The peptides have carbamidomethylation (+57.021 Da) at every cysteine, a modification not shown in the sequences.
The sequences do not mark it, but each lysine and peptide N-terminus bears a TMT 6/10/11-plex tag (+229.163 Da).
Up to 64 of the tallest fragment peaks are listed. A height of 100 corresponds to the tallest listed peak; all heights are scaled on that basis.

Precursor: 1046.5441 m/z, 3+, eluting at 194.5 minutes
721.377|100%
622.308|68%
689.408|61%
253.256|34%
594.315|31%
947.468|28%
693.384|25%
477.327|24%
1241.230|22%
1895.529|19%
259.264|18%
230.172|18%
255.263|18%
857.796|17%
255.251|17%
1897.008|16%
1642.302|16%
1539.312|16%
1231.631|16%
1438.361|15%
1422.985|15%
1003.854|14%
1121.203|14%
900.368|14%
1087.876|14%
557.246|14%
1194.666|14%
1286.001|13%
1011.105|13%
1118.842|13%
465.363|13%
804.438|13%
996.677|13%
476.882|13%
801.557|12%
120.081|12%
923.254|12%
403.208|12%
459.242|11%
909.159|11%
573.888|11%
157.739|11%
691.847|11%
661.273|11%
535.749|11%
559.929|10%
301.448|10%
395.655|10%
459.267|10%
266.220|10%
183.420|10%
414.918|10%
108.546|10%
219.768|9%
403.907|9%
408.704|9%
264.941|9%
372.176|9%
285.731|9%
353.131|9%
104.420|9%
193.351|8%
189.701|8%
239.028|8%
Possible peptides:
1. DNYVPEISFIDQNDIIEVDPDTK (0.85)
Elemental formula: C134[13C]8H219N29[15N]2O48
Theoretical neutral mass: 3136.5858 Da
Precursor error: +7.9 ppm
Bond coverage: 7 of 22
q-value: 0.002
Fragment matches: 120.081 = immonium F, 230.172 = intact tag, 459.242 = b2, 477.327 = y2, 594.315 = a3, 622.308 = b3, 689.408 = y4, 693.384 = a4, 721.377 = b4, 804.438 = y5, 947.468 = b6

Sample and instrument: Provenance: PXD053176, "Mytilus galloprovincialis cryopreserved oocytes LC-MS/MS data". Sample species: Mytilus galloprovincialis. Recorded for this sample: material: oocytes; multiplexed conditions: seawater control, DMSO 1.5 M, ethylene glycol 1.5 M, each cryoprotectant with flash freezing or monitored slow freezing; fraction: 3. The protease here was trypsin. Instrument = LTQ Orbitrap Elite.